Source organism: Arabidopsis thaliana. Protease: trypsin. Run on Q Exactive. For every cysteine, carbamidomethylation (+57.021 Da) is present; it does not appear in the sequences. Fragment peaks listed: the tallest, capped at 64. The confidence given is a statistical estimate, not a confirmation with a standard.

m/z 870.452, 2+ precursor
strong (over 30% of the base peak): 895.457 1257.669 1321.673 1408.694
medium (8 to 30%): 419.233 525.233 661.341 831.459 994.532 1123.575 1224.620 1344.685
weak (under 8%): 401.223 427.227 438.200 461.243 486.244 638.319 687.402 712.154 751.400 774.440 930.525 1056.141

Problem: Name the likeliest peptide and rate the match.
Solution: FALSPTEVGSLISM(+15.99)GSK, 0.99

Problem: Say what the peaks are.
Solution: 1321.673 [y(13)], 1257.669 [y(13)-CH4SO], 895.457 [y(9)], 1408.694 [y(14)], 661.341 [y(13)^2], 994.532 [y(10)], 831.459 [y(9)-CH4SO], 525.233 [y(5)], 1224.620 [y(12)], 1123.575 [y(11)], 419.233 [b(4)], 401.223 [b(4)-H2O], 638.319 [y(6)], 930.525 [y(10)-CH4SO], 461.243 [internal LISM(+15.99)], 438.200 [y(4)], 751.400 [y(7)], 687.402 [y(7)-CH4SO], 774.440 [y(8)-CH4SO]

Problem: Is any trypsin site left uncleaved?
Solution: No site was missed.

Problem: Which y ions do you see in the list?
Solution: y4, y5, y6, y7, y9, y10, y11, y12, y13 and y14.

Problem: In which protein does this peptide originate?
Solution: Single-stranded DNA-binding protein WHY2, mitochondrial (WHY2, Q8VYF7), residues 113 to 129; number of other genes with the same peptide: 2.

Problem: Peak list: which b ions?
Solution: b4.